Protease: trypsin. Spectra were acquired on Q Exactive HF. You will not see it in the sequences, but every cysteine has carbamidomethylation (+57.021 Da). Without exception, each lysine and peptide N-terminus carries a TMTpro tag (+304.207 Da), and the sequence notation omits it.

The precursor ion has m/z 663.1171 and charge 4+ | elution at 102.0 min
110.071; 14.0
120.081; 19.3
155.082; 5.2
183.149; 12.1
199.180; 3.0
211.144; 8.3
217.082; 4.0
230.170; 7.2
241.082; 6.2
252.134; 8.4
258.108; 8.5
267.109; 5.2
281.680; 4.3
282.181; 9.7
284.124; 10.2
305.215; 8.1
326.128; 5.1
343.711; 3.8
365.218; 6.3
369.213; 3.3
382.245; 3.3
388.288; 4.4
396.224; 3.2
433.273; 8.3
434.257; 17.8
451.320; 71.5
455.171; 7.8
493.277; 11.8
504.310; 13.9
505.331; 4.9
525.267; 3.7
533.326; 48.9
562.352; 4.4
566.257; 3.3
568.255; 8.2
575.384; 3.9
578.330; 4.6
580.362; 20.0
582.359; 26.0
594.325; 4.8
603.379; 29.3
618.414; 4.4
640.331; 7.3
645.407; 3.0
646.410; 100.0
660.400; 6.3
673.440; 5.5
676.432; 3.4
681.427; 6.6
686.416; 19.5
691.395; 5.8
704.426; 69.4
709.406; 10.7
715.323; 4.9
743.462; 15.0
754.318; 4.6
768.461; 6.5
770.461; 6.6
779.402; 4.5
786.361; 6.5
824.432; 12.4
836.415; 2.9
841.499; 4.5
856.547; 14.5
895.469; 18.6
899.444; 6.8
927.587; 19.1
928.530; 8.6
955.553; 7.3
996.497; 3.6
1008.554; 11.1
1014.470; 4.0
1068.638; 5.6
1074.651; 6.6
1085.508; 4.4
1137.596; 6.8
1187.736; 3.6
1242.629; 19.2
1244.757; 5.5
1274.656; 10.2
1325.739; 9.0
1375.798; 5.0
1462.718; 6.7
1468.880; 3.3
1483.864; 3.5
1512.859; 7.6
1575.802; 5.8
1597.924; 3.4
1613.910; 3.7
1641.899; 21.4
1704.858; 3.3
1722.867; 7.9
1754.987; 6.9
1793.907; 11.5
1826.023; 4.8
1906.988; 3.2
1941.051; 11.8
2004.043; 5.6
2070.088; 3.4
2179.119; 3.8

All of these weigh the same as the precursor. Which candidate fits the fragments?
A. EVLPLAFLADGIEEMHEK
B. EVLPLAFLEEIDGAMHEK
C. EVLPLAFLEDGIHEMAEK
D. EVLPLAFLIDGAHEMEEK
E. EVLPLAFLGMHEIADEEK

E
Tally of matched b and y ions: 17 for A, 17 for B, 17 for C, 19 for D and 30 for E.

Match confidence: secure, 99%
Peak identities: 451.320: y(1) | 580.362: y(2) | 709.406: y(3) | 824.432: y(4) | 895.469: y(5) | 1008.554: y(6) | 1137.596: y(7) | 1274.656: y(8) | 1462.718: y(10) | 1575.802: y(11) | 1722.867: y(12) | 1793.907: y(13) | 1906.988: y(14) | 2004.043: y(15) | 434.257: b(1) | 533.326: b(2) | 646.410: b(3) | 743.462: b(4) | 856.547: b(5) | 927.587: b(6) | 1074.651: b(7) | 1187.736: b(8) | 1244.757: b(9) | 1375.798: b(10) | 1512.859: b(11) | 1641.899: b(12) | 1754.987: b(13) | 1826.023: b(14) | 1941.051: b(15) | 2070.088: b(16) | 562.352: y(2)-H2O | 281.680: y(2)-H2O^2+ | 691.395: y(3)-H2O | 779.402: y(11)-H2O^2+ | 1704.858: y(12)-H2O | 505.331: a(2) | 618.414: a(3) | 1613.910: a(12) | 183.149: int LP-CO | 211.144: int LP | 267.109: int HE | 282.181: int PLA | 326.128: int GMH | 455.171: int GMHE | 110.071: immonium H | 120.081: immonium F | 305.215: cleaved tag